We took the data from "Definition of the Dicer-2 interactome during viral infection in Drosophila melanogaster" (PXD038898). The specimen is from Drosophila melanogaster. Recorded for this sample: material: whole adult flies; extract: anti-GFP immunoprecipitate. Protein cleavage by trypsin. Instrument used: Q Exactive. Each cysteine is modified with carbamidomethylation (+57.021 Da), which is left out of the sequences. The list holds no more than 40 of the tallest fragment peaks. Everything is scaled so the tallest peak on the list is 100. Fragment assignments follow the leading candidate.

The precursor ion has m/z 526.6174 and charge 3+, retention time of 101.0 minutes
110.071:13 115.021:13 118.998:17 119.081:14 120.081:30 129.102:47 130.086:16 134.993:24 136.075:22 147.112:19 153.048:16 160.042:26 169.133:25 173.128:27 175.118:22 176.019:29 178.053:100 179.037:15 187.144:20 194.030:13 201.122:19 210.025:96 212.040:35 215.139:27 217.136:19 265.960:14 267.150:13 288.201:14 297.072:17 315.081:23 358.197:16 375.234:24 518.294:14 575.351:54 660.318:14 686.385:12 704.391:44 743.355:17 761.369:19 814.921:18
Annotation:
y1 +R: 175.12
y2 +L: 288.20
y3 +S: 375.23
y5 +SL: 575.35
y6 +E: 704.39
b2 +SL: 201.12
b6: 660.32
b7 +T: 761.37
y6-H2O: 686.39
b7-H2O: 743.36
a2: 173.13
Proposed peptide: SLKDTDTLESLSLR, probability 99%
Modifications: none
Formula: C66H116N18O26
Matched intensity: 26%
Bond coverage: 8 of 13
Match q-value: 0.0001
Precursor neutral mass: 1576.830 Da